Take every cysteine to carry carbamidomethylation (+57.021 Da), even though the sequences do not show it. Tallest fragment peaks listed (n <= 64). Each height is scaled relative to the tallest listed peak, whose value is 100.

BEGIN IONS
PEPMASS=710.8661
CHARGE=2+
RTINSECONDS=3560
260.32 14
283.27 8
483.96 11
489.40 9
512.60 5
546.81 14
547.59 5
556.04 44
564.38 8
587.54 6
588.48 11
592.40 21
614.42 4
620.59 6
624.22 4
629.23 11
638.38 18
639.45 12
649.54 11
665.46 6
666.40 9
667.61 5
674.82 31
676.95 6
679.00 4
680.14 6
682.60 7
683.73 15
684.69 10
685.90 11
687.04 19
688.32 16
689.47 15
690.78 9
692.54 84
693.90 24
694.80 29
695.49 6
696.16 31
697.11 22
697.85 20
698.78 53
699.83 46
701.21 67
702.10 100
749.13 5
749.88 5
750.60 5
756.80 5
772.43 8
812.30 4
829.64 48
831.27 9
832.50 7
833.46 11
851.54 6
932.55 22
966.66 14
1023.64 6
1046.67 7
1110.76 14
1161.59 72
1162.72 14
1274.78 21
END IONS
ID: YFSGHGALVNDLK
Match confidence: confident
Runners-up: -
Modified residues: none
Molecular formula: C65H97N17O19
Monoisotopic mass: 1419.7147 Da
Matched intensity: 42%
Backbone bonds with an ion: 10 of 12
Protein: COMPASS component SWD2 (SWD2, P36104)
Taxon: Saccharomyces cerevisiae
Neutral mass: 1419.718 Da
Order taken from the database: Y1-F2, A7-L8
Ions assigned:
mz,ion
702.10,precursor-H2O^2
1161.59,b11
829.64,y8
556.04,y11^2
932.55,b9
592.40,b5
1274.78,b12
260.32,y2
1110.76,y11
1162.72,b11+i
966.66,y9
588.48,y5
833.46,b8
483.96,y9^2
649.54,b6
489.40,y4
564.38,a5
283.27,a2
772.43,y7
1046.67,b10
620.59,y12-H2O^2
1023.64,y10
512.60,y10^2

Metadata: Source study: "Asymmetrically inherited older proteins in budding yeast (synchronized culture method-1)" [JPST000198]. Sample source (organism): Saccharomyces cerevisiae. The study looks for older proteins that are asymmetrically kept by budding yeast mother cells during division. Cells were synchronized in G1 with alpha-factor mating pheromone, then grown through one cycle while newly made proteins were labelled with a stable isotope amino acid. Mother and daughter cells were then separated and analysed in three datasets, each split into fractions. Conditions of this sample: material: mother cells; treatment: alpha-factor synchronization; time: one cell cycle after G1 release; fraction: fraction 15. Digestion enzyme: trypsin. The mass spectrometer used for acquisition was LTQ Orbitrap. Fragment masses are of low resolution, good to about 0.5 m/z.